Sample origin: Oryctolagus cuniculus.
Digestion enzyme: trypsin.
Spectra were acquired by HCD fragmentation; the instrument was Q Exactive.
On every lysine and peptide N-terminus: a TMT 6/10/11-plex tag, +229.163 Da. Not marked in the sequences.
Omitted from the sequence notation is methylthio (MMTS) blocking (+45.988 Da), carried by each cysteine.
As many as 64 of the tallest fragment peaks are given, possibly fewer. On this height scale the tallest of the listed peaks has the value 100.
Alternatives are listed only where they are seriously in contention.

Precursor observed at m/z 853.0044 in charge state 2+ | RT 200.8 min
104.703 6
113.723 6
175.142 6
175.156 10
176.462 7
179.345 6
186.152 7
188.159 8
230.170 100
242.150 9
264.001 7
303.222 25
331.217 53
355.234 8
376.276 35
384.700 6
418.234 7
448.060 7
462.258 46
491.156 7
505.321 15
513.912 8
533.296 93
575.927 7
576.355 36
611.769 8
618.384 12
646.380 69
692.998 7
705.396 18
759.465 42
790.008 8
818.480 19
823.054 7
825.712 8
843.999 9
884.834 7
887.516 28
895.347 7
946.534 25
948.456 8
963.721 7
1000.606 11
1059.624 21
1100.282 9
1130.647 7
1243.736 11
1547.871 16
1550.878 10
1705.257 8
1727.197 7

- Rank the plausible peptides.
  TMAILQIEAEK
Match probability: 99%
Lower-ranked matches: none found

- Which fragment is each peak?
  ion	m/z
y1	376.276
y2	505.321
y3	576.355
y4	705.396
y5	818.480
y6	946.534
y7	1059.624
y9	1243.736
b1	331.217
b2	462.258
b3	533.296
b4	646.380
b5	759.465
b6	887.516
b7	1000.606
a1	303.222
a4	618.384
precursor-H2O^2	843.999
int LQ	242.150
int ILQ	355.234
cleaved tag	230.170

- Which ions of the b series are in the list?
  b1, b2, b3, b4, b5, b6 and b7.

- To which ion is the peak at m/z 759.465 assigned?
  That's b5 at m/z 759.465, in other words the first 5 residues (TMAIL), charge 1+.

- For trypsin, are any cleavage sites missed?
  No.

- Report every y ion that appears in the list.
  y1, y2, y3, y4, y5, y6, y7 and y9.